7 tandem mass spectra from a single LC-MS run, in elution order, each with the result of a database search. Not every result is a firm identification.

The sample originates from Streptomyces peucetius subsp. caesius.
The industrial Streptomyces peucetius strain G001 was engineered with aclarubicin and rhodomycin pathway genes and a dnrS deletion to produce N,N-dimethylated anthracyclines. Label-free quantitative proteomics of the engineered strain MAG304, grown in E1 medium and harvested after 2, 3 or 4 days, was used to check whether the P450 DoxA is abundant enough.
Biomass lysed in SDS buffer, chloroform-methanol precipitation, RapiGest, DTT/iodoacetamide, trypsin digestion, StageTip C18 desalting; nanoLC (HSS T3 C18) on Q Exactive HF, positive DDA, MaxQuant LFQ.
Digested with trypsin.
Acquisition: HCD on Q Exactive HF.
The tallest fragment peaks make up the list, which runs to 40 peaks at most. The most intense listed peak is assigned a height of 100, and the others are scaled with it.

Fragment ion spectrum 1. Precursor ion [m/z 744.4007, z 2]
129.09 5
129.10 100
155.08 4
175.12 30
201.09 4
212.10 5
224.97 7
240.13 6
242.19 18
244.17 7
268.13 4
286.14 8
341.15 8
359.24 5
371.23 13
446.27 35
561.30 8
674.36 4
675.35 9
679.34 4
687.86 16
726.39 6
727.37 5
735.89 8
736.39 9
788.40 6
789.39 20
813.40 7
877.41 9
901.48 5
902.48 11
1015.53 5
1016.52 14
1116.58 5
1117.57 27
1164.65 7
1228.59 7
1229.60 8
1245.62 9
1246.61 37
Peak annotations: y11 = 1246.61; y4 = 446.27; y1 = 175.12; y10 = 1117.57; y7 = 789.39; b2 = 242.19; y12^2 = 687.86; y9 = 1016.52; b3 = 371.23; y8 = 902.48; precursor-17^2 iso1 = 736.39; y6 = 675.35; precursor-17^2 = 735.89; y11-17 = 1229.60; y5 = 561.30; y11-18 = 1228.59; y3 = 359.24; y12-17^2 = 679.34
Best match: LKETNLNNN(deam)SALR (confidence 90%)
Modifications: deamidation on N9
Precursor mass error: +8.6 ppm
Order not fixed by the main ion series: A11-L12

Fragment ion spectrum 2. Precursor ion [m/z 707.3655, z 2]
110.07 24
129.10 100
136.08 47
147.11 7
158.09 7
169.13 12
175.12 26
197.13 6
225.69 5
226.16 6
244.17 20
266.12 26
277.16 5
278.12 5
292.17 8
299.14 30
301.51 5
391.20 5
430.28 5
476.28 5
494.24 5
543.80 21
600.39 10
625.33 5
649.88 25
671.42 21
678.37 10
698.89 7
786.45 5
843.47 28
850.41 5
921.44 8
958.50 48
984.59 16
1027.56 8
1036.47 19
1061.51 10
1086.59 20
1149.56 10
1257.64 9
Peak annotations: y10 = 958.50; imm(Y) = 136.08; a2 = 299.14; y9 = 843.47; y1 = 175.12; y11^2 = 543.80; y7 = 671.42; y11 = 1086.59; b10-18 = 1036.47; y6 = 600.39; int YK = 292.17; y1-17 = 158.09; y12^2 = 625.33; y4 = 430.28; y8 = 786.45
Best match: YYKDGDAAVAALR selected as M+1 (confidence 99%)
Modifications: none
Order not fixed by the main ion series: A8-V9, A10-L12

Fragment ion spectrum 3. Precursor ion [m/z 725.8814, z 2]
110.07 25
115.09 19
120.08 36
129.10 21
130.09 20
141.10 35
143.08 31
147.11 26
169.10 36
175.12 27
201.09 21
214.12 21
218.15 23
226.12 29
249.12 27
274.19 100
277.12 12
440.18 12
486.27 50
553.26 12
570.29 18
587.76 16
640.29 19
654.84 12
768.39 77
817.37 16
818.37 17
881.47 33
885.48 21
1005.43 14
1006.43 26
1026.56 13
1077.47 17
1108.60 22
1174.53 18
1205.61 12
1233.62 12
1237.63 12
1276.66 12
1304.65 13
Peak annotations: -
Best match: no reliable match

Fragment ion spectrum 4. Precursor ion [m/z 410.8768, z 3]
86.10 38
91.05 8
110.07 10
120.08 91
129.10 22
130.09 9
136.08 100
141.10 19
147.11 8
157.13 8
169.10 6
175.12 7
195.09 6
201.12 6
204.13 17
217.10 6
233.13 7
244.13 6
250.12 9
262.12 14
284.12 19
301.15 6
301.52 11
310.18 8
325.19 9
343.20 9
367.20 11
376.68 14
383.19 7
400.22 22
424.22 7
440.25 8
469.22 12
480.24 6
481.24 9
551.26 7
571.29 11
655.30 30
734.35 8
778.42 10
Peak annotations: imm(Y) = 136.08; imm(F) = 120.08; b3 = 400.22; y1-18 = 129.10; b2-17 = 284.12; int FN = 262.12; y4 = 571.29; y1-17 = 130.09; y2 = 310.18; y1 = 147.11; y5 = 734.35; y3 = 424.22; b3-17 = 383.19; b2 = 301.15; b4-17 = 480.24
Best match: (cam)-DKVPYFNYK (confidence 35%) / DK(cam)VPYFNYK (confidence 30%) / D(cam)KVPYFNYK (confidence 5%)
Same sequence; the site is what is uncertain.

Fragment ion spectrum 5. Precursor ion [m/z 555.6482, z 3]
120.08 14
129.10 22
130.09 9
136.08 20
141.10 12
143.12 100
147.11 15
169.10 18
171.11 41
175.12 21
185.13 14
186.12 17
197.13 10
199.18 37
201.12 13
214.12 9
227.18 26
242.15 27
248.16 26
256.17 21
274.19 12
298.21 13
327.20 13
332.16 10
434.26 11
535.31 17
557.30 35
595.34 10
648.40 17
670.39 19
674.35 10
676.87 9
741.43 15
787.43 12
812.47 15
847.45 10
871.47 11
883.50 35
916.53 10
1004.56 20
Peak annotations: a2 = 143.12; b2 = 171.11; int IL-28 = 199.18; b10-17^2 = 557.30; b3 = 242.15; int IL = 227.18; y2 = 248.16; y1-18 = 129.10; int LAA = 256.17; imm(Y) = 136.08; y9 = 1004.56; y5 = 535.31; y6 = 648.40; y1 = 147.11; int LA = 185.13; int VT = 201.12; y4 = 434.26; y10^2 = 595.34; y1-17 = 130.09; y11^2 = 676.87
Best match: GLAAYK(cam)DQILTSVTK (confidence 75%)

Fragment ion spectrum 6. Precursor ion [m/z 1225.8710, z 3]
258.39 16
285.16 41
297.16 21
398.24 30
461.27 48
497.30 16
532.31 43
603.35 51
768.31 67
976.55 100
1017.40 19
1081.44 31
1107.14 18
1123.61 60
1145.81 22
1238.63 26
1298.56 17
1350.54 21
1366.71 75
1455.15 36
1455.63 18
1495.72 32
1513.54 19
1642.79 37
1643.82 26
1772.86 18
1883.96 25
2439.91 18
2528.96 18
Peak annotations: y9 = 976.55; y13 = 1366.71; b7 = 768.31; y10 = 1123.61; y6 = 603.35; y4 = 461.27; y5 = 532.31; int ANV = 285.16; y15 = 1642.79; y14 = 1495.72; b10 = 1081.44; y11 = 1238.63; b24^2 = 1350.54; b18^2 = 1017.40
Best match: LQN(deam)GGC(cam)HPTDGC(cam)YEEGKEFEGADFPYLAANVTK (confidence 85%)
Modifications: deamidation on N3, carbamidomethylation on C6 and carbamidomethylation on C12
Precursor mass error: -0.5 ppm
Order not fixed by the main ion series: L1-H7, P8-D10, G11-E18, G21-A22, P25-L27, N30-K33

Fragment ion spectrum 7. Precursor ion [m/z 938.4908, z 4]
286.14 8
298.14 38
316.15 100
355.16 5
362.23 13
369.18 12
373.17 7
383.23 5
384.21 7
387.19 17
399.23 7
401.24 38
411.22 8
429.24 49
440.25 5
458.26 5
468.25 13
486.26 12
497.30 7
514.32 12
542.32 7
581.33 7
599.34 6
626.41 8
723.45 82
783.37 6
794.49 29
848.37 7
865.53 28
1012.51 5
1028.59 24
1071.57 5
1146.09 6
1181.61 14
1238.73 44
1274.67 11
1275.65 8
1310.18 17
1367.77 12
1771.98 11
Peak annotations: -
Best match: not identified